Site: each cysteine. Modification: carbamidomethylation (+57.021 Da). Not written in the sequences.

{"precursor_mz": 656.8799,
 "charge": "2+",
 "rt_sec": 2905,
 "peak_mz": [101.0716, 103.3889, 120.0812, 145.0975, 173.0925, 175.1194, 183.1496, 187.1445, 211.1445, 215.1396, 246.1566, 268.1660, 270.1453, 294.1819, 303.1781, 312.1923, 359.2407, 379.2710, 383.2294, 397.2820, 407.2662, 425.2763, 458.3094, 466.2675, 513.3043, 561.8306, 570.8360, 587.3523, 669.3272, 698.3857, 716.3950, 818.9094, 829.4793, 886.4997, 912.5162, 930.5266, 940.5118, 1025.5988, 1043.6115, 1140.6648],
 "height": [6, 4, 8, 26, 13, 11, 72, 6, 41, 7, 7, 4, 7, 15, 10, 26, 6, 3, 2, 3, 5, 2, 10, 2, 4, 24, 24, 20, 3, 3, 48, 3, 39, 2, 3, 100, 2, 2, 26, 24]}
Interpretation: TAPLTIEEVLAR
Probability: 0.99
Other possibilities: none
Formula: C58H101N15O19; Calculated monoisotopic mass: 1311.7398 Da; Precursor mass error: +4.1 ppm; Bond coverage: 10 of 11; Observed mass: 1311.745 Da
Explained peaks: 930.53 (y8), 183.15 (PL-CO internal), 716.40 (y6), 211.14 (PL internal), 829.48 (y7), 145.10 (a2), 1043.61 (y9), 312.19 (PLT internal), 1140.66 (y10), 561.83 (y10-H2O++), 570.84 (y10++), 587.35 (y5), 294.18 (PLT-H2O internal), 173.09 (b2), 175.12 (y1), 458.31 (y4), 215.14 (LT internal), 270.15 (b3), 246.16 (y2), 359.24 (y3), 187.14 (LT-CO internal), 513.30 (y9-H2O++), 912.52 (y8-H2O), 698.39 (y6-H2O), 1025.60 (y9-H2O), 425.28 (PLTI internal), 466.27 (b5-H2O), 383.23 (b4)

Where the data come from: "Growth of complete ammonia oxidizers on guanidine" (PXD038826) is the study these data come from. Organism(s): Candidatus Nitrospira inopinata. Proteomics of the comammox bacterium Nitrospira inopinata grown on guanidine or ammonium as sole substrate. The design compares protein expression between the two substrate treatments, with replicate cultures. Proteins were cut into peptides with trypsin. Mass spectrometer: Q Exactive HF. Fragmentation method: HCD.